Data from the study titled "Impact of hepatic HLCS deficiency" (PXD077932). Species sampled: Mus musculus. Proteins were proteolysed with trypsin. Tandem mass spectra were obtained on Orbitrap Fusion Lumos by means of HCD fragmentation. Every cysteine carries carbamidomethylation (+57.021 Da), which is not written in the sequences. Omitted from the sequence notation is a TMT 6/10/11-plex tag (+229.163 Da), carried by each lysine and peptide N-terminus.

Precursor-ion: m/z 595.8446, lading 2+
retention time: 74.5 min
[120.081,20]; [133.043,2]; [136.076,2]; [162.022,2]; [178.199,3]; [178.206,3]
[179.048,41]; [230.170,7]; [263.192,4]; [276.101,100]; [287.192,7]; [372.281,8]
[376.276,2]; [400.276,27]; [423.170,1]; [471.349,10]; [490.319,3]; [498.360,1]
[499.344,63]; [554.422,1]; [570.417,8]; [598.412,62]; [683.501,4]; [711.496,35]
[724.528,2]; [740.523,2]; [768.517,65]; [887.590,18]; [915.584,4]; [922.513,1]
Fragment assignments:
* 179.05 = y1 +C
* 276.10 = y2 +P
* 423.17 = y3 +F
* 287.19 = b1 +G
* 400.28 = b2 +L
* 499.34 = b3 +V
* 598.41 = b4 +V
* 711.50 = b5 +L
* 768.52 = b6 +G
* 915.58 = b7 +F
* 372.28 = a2
* 471.35 = a3
* 570.42 = a4
* 683.50 = a5
* 740.52 = a6
* 887.59 = a7
* 120.08 = imm(F)
* 133.04 = imm(C(cam))
* 230.17 = intact tag
Interpretation: GLVVLGFPC (firm, 99%)
Modifications: only the fixed ones
Chemical formula: C53[13C]4H92N11[15N]O13S
Mass error: +1.2 ppm
Explained intensity: 95%
Bond coverage: 8 of 8
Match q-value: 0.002
Protein match: Glutathione peroxidase 1 (Gpx1, P11352)
Protein positions: 68-76
Measured neutral mass: 1189.675 Da
Order not shown by the fragments: none